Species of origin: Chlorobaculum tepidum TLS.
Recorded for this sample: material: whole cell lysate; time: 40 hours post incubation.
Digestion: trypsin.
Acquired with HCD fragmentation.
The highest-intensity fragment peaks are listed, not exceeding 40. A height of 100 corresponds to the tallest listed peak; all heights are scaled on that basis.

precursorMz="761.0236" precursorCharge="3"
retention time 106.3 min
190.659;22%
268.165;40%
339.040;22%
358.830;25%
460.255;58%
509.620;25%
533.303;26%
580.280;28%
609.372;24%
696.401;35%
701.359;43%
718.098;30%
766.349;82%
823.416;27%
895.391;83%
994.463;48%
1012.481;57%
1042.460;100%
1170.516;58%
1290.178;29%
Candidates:
* ALEHM(+15.99)VDTVVQFEGENYQR (good)
Modifications: oxidation on M5
Theoretical neutral mass: 2280.0481 Da
Precursor error: +0.4 ppm
Protein: DNA repair protein RadA (radA, Q8KD59)
Precursor neutral mass: 2280.049 Da
Stretches of unproven order: A1-V9, G14-E15, N16-R19
Assignments:
190.659;22% (?)
268.165;40% (?)
339.040;22% (?)
358.830;25% (?)
460.255;58% (?)
509.620;25% (?)
533.303;26% (?)
580.280;28% (y4)
609.372;24% (?)
696.401;35% (?)
701.359;43% (?)
718.098;30% (?)
766.349;82% (y6)
823.416;27% (?)
895.391;83% (y7)
994.463;48% (b9-H2O)
1012.481;57% (b9)
1042.460;100% (y8)
1170.516;58% (y9)
1290.178;29% (?)